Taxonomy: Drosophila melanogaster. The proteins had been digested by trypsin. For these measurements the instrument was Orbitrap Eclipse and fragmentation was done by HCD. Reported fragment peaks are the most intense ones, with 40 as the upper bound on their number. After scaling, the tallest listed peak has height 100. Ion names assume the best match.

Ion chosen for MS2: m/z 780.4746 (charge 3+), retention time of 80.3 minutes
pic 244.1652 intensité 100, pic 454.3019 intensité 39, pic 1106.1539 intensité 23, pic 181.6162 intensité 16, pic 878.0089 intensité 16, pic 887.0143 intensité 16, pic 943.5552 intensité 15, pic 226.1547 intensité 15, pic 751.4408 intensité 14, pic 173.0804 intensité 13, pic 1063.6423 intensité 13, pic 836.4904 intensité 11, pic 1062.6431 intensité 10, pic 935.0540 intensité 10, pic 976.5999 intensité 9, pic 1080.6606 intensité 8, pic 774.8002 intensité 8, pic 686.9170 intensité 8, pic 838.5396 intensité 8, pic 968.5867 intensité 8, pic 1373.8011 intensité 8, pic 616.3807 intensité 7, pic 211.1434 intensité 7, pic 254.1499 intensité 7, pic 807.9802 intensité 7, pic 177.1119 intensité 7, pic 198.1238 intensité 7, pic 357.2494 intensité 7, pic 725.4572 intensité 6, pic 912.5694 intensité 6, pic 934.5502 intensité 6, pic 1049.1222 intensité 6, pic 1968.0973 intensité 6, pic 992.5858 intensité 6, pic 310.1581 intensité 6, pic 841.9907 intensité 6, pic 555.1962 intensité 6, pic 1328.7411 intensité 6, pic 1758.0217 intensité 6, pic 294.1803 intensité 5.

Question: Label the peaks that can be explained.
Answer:
198.1238 b2-H2O
211.1434 int. IP
226.1547 y2-H2O
244.1652 y2
357.2494 y3
454.3019 y4
686.9170 b12^2
725.4572 y7
751.4408 b13^2
774.8002 precursor-NH3^3
807.9802 b14^2
836.4904 b15^2
838.5396 y8
878.0089 b16-H2O^2
887.0143 b16^2
912.5694 y16^2
934.5502 b17-H2O^2
935.0540 b17-H2O^2+i
943.5552 b17^2
976.5999 y17^2
1062.6431 y19^2
1063.6423 y10-NH3
1080.6606 y10
1106.1539 y20^2

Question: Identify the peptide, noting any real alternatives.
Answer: KSTAQVVLRYLIEIGTIPLPK
How sure: 99%
Not ruled out: none

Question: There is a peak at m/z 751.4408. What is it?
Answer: m/z 751.4408 is labelled b13^2, which refers to the first 13 residues (KSTAQVVLRYLIE), charge 2+.